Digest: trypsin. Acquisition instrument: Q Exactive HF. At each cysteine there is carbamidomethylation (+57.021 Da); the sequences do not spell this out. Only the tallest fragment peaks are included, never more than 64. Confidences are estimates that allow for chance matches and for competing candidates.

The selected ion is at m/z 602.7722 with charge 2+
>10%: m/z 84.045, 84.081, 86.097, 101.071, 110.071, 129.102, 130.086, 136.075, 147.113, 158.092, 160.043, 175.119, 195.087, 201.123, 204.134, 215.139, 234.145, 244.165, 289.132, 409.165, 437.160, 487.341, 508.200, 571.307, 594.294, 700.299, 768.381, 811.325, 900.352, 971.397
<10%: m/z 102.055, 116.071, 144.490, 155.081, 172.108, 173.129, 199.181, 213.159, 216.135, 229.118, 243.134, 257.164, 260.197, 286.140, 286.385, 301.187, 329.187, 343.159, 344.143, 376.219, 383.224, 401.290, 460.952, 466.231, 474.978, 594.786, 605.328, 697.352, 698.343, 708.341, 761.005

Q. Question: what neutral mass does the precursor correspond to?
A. 1203.530 Da, where the mass equals 2 times (m/z − 1.00728).

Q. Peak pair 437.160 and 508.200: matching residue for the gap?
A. Here the gap is 71.040, a match for alanine (A) with its residue mass of 71.037.

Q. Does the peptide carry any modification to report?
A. Yes. The peptide carries the following: cyclisation to pyroglutamate on the N-terminus.

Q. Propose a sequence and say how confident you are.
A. (-17.03)-QGMHAGYTAASK (very strong)

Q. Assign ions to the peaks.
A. 147.113 y(1) | 234.145 y(2) | 376.219 y(4) | 697.352 y(7) | 768.381 y(8) | 437.160 b(4) | 508.200 b(5) | 971.397 b(10) | 129.102 y(1)-H2O | 130.086 y(1)-NH3 | 216.135 y(2)-H2O | 811.325 b(8)-H2O | 84.045 a(1) | 409.165 a(4) | 84.081 imm K-NH3 | 101.071 imm Q | 110.071 imm H | 136.075 imm Y

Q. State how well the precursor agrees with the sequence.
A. Calc. m/z 602.7744, error -3.7 ppm.

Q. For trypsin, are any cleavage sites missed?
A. There are none.